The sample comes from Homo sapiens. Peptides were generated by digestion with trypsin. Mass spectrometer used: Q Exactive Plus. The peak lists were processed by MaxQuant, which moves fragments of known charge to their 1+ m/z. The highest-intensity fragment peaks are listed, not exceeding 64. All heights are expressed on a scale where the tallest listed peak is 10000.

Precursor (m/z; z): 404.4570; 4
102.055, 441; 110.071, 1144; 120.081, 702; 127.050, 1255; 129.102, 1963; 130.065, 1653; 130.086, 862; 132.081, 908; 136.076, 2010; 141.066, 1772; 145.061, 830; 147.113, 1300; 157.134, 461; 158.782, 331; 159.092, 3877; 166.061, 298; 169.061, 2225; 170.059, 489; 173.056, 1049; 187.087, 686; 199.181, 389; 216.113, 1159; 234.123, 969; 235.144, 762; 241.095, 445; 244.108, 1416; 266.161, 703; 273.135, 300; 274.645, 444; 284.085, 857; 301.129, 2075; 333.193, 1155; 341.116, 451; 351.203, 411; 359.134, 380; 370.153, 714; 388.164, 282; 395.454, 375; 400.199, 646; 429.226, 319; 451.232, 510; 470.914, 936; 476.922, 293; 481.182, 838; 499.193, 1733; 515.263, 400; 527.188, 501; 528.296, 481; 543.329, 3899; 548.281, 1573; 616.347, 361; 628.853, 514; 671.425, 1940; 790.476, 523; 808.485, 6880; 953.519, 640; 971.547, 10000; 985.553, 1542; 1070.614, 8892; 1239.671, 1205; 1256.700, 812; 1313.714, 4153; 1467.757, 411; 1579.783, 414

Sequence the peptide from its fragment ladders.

The precursor at m/z 404.4570, charge 4+, has a neutral mass of 1613.799 Da.

Here is the y series, read from the C-terminus and starting from water plus a proton (19.018):
y1 147.113: +128.095 = K
y2 333.193: +186.080 = W
y4 543.329: +210.136 = perhaps L/I + P (order unknown)
y5 671.425: +128.096 = K
y6 808.485: +137.060 = H
y7 971.547: +163.062 = Y
y8 1070.614: +99.067 = V
y9 1256.700: +186.086 = W
y10 1313.714: +57.014 = G
Going from the last y ion to the whole peptide (MH+): 301.09 = perhaps D + W (order unknown)

These steps get as far as [301.09 Da]GWVYHK[210.136 Da]WK, leaving the gaps open.

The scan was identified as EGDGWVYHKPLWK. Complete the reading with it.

EGD weighs 301.091, for the gap of 301.09.
PL weighs 210.137, for the gap of 210.136.
Peptide mass: 1613.799 Da (calculated).

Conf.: firm
Assignments: 102.055 -> a1; 110.071 -> imm. H; 129.102 -> y1-H2O; 130.086 -> y1-NH3; 136.076 -> imm. Y; 145.061 -> internal GD-CO; 147.113 -> y1; 159.092 -> imm. W; 169.061 -> b2-H2O; 173.056 -> internal GD; 216.113 -> internal GW-CO; 244.108 -> internal GW; 266.161 -> internal HK; 273.135 -> internal YH-CO; 284.085 -> b3-H2O; 301.129 -> internal YH; 333.193 -> y2; 359.134 -> internal DGW; 400.199 -> parent-NH3++++; 429.226 -> internal YHK; 476.922 -> y11+++; 527.188 -> b5-H2O; 528.296 -> internal VYHK; 543.329 -> y4; 628.853 -> y9++; 671.425 -> y5; 808.485 -> y6; 971.547 -> y7; 1070.614 -> y8; 1239.671 -> y9-NH3; 1256.700 -> y9; 1313.714 -> y10; 1467.757 -> y12-H2O